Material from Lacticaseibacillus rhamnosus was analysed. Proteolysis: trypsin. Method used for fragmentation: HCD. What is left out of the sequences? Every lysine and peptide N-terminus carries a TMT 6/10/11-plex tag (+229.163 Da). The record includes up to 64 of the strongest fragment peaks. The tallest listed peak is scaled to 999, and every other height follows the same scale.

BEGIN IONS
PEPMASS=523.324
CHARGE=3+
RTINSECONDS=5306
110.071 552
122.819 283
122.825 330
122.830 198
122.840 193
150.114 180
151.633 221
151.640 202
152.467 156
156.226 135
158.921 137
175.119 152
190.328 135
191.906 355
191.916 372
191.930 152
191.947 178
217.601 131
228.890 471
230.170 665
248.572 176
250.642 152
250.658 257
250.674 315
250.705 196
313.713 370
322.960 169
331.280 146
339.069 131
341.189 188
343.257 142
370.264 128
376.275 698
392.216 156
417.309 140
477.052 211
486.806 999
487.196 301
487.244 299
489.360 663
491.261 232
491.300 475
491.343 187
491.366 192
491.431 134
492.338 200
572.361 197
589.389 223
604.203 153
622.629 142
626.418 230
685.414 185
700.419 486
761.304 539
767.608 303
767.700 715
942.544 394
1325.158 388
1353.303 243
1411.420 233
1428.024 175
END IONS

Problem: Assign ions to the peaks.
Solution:
376.275 y1 +K
489.360 y2 +L
626.418 y3 +H
313.713 y3^2
343.257 b1 +L
572.361 b4 +TAG
700.419 b5 +Q
942.544 b7 +LE
110.071 Imm-H
230.170 whole tag

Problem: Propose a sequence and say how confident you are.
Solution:
  LTAGQLEHLK [high, 99%]